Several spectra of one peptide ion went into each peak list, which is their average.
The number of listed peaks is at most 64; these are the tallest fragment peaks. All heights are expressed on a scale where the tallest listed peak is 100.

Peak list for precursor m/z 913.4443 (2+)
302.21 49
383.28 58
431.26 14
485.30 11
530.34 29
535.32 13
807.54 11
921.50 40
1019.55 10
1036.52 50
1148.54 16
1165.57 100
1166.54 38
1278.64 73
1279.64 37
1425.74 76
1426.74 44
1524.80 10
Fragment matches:
| m/z | ion |
|---|---|
| 535.32 | y5 |
| 807.54 | y8 +QSG |
| 921.50 | y9 +N |
| 1036.52 | y10 +D |
| 1165.57 | y11 +E |
| 1278.64 | y12 +I |
| 1425.74 | y13 +F |
| 1524.80 | y14 +V |
| 302.21 | b3 +SLT |
| 1019.55 | b9 |
| 431.26 | y4-17 |
| 1148.54 | y11-17 |
| 383.28 | b4-18 |
| 530.34 | b5-18 |
| 1166.54 | y11 M+1 |
| 1279.64 | y12 M+1 |
| 1426.74 | y13 M+1 |
What it could be:
1. SLTVFIEDNQSGSDVSK: 99%
Modified residues: none; Explained intensity: 98%; Bond coverage: 8 of 16; Residues whose order the peaks leave open: S1-T3, Q10-G12, S13-K17

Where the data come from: Organism: Zea mays. Fragmentation: HCD. Expect fragment mass errors of up to 0.5 m/z.